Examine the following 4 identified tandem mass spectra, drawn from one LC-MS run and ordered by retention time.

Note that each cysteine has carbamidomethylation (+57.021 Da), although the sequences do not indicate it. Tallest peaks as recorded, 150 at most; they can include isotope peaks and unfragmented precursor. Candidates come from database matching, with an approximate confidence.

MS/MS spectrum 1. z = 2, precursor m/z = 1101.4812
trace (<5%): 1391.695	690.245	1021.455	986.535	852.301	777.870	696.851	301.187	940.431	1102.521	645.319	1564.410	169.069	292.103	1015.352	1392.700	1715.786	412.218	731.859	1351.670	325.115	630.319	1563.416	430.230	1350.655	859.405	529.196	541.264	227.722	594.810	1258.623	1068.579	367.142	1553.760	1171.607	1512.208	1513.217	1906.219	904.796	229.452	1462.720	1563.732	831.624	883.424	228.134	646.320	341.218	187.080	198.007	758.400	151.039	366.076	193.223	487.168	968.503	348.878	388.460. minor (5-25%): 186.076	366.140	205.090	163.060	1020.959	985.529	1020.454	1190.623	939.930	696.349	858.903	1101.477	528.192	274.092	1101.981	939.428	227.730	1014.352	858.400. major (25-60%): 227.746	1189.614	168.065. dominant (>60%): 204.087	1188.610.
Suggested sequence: LNISQEGPK carrying about 1216 Da of N-glycan of unsettled composition [90%]
Precursor neutral mass: 2200.948 Da
Matched peaks:
mz,ion
204.087,ox HexNAc
1188.610,Y1
1189.614,Y1 13C
168.065,ox HexNAc-2H2O
186.076,ox HexNAc-H2O
366.140,ox HexHexNAc
205.090,ox HexNAc 13C
985.529,Y0
1190.623,Y1 13C2
939.930,Y5 2+ 13C
696.349,Y2 2+
858.903,Y4 2+ 13C
1101.477,precursor 2+
528.192,ox Hex2HexNAc
1101.981,precursor 2+ 13C
939.428,Y5 2+
858.400,Y4 2+
1391.695,Y2
986.535,Y0 13C
696.851,Y2 2+ 13C
301.187,y3
940.431,Y5 2+ 13C2
645.319,y6
169.069,ox HexNAc-2H2O 13C
1392.700,Y2 13C
1715.786,Y4
412.218,y4-H2O
430.230,y4
859.405,Y4 2+ 13C2
529.196,ox Hex2HexNAc 13C
541.264,y5-NH3
594.810,Y1 2+
367.142,ox HexHexNAc 13C
228.134,b2
646.320,y6 13C
341.218,b3
187.080,ox HexNAc-H2O 13C
758.400,y7

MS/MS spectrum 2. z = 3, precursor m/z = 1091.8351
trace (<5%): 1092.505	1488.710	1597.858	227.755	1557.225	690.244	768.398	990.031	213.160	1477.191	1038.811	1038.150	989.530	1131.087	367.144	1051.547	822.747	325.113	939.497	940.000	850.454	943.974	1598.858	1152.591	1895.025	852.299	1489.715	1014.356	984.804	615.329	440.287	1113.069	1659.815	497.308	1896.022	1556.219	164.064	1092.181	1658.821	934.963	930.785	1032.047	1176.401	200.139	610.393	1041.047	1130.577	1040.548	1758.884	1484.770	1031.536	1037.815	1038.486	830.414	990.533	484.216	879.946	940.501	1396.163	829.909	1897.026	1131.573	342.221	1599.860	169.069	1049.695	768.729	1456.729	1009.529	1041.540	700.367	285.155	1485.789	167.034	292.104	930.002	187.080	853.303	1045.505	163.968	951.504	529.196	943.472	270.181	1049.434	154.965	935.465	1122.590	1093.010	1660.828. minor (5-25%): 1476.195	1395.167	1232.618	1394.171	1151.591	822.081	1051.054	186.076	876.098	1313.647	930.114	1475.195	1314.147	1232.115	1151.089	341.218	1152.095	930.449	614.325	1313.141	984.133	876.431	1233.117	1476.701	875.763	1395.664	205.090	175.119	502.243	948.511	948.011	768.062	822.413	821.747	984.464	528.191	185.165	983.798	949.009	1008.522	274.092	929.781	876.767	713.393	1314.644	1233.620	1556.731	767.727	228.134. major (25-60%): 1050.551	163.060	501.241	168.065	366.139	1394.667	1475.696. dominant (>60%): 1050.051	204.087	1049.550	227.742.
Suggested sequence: LVQVGIYNGTHVIPNDR plus an N-glycan near 1378 Da; its composition is open [90%]
Precursor neutral mass: 3272.483 Da
Matched peaks:
mz,ion
1050.051,Y1 2+ 13C
204.087,ox HexNAc
1049.550,Y1 2+
1050.551,Y1 2+ 13C2
501.241,y4
168.065,ox HexNAc-2H2O
366.139,ox HexHexNAc
1394.667,Y5 2+ 13C
1395.167,Y5 2+ 13C2
1232.618,Y3 2+ 13C
1394.171,Y5 2+
1151.591,Y2 2+ 13C
822.081,Y3 3+ 13C
1051.054,Y1 2+ 13C3
186.076,ox HexNAc-H2O
876.098,Y4 3+ 13C
1313.647,Y4 2+ 13C
930.114,Y5 3+ 13C
1314.147,Y4 2+ 13C2
1232.115,Y3 2+
1151.089,Y2 2+
341.218,b3
1152.095,Y2 2+ 13C2
930.449,Y5 3+ 13C2
614.325,y5
1313.141,Y4 2+
876.431,Y4 3+ 13C2
1233.117,Y3 2+ 13C2
875.763,Y4 3+
1395.664,Y5 2+ 13C3
205.090,ox HexNAc 13C
175.119,y1
502.243,y4 13C
948.511,Y0 2+ 13C
948.011,Y0 2+
768.062,Y2 3+ 13C
822.413,Y3 3+ 13C2
821.747,Y3 3+
528.191,ox Hex2HexNAc
185.165,a2
949.009,Y0 2+ 13C2
1008.522,y9
929.781,Y5 3+
876.767,Y4 3+ 13C3
713.393,y6
1314.644,Y4 2+ 13C3
1233.620,Y3 2+ 13C3
767.727,Y2 3+
228.134,VQ internal
768.398,Y2 3+ 13C2
213.160,b2
367.144,ox HexHexNAc 13C
822.747,Y3 3+ 13C3
850.454,y7
1152.591,Y2 2+ 13C3
1895.025,Y0
615.329,y5 13C
440.287,b4
497.308,b5
1896.022,Y0 13C
930.785,Y5 3+ 13C3
200.139,VQ-CO internal
610.393,b6
484.216,y4-NH3
1897.026,Y0 13C2
342.221,b3 13C
169.069,ox HexNAc-2H2O 13C
768.729,Y2 3+ 13C3
1009.529,y9 13C
285.155,QVG internal
187.080,ox HexNAc-H2O 13C
951.504,y8
529.196,ox Hex2HexNAc 13C
270.181,VGI internal

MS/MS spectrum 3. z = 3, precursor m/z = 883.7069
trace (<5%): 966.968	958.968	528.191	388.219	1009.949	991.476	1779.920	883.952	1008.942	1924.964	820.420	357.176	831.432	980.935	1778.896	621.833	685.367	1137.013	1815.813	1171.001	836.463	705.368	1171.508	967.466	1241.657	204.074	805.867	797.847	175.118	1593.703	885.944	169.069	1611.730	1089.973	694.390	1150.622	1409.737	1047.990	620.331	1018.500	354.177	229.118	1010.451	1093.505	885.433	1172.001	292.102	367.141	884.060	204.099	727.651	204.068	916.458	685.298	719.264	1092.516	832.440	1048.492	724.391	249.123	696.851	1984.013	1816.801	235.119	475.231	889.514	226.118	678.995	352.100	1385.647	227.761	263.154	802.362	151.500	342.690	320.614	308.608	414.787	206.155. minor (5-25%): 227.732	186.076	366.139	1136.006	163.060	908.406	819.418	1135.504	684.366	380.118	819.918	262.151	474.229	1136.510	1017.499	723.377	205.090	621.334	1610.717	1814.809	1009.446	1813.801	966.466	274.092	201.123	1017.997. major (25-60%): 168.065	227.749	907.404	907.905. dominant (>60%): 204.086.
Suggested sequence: FENQTCFPLPDSR, glycosylated (about 1038 Da of glycan, composition uncertain) [90%]
Precursor neutral mass: 2648.099 Da
Matched peaks:
mz,ion
204.086,ox HexNAc
168.065,ox HexNAc-2H2O
907.404,Y1 2+
907.905,Y1 2+ 13C
186.076,ox HexNAc-H2O
366.139,ox HexHexNAc
908.406,Y1 2+ 13C2
684.366,y6
262.151,y2
474.229,y4
205.090,ox HexNAc 13C
1610.717,Y0
1814.809,Y1 13C
1009.446,Y2 2+ 13C
1813.801,Y1
528.191,ox Hex2HexNAc
1009.949,Y2 2+ 13C2
991.476,y8
1008.942,Y2 2+
831.432,y7
685.367,y6 13C
1815.813,Y1 13C2
1171.001,Y4 2+
1171.508,Y4 2+ 13C
805.867,Y0 2+
175.118,y1
169.069,ox HexNAc-2H2O 13C
1611.730,Y0 13C
1089.973,Y3 2+
1010.451,Y2 2+ 13C3
1172.001,Y4 2+ 13C2
367.141,ox HexHexNAc 13C
1092.516,y9
832.440,y7 13C
249.123,a2
475.231,y4 13C
263.154,y2 13C
342.690,y6 2+

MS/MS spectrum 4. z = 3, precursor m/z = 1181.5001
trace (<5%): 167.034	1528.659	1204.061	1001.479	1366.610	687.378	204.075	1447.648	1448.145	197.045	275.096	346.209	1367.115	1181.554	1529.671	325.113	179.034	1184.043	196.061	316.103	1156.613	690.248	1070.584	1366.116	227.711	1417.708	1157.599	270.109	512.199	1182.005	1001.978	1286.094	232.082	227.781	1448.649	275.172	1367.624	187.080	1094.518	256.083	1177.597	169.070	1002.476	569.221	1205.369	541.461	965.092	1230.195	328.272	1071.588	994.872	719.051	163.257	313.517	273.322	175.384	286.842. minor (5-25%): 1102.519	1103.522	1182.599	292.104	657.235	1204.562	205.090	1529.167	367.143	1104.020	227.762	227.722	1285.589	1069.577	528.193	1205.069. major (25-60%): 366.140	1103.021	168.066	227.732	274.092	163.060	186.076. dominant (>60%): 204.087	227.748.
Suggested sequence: GPDLSNCTSPWVNQVAQK carrying about 1541 Da of N-glycan of unsettled composition, taking the precursor as the M+1 isotope peak [90%]
Precursor neutral mass: 3541.478 Da
Matched peaks:
mz,ion
204.087,ox HexNAc
366.140,ox HexHexNAc
1103.021,Y1 2+ 13C
168.066,ox HexNAc-2H2O
186.076,ox HexNAc-H2O
1102.519,Y1 2+
1103.522,Y1 2+ 13C2
1204.562,Y2 2+ 13C
205.090,ox HexNAc 13C
367.143,ox HexHexNAc 13C
1104.020,Y1 2+ 13C3
1069.577,y9
528.193,ox Hex2HexNAc
1205.069,Y2 2+ 13C2
1204.061,Y2 2+
1366.610,Y4 2+ 13C
687.378,y6
346.209,y3
1367.115,Y4 2+ 13C2
1156.613,y10
1070.584,y9 13C
1366.116,Y4 2+
270.109,b3
275.172,y2
1367.624,Y4 2+ 13C3
187.080,ox HexNAc-H2O 13C
169.070,ox HexNAc-2H2O 13C
965.092,Y5 3+
1071.588,y9 13C2

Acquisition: Protein digestion was performed with trypsin. For these spectra the fragmentation method was HCD.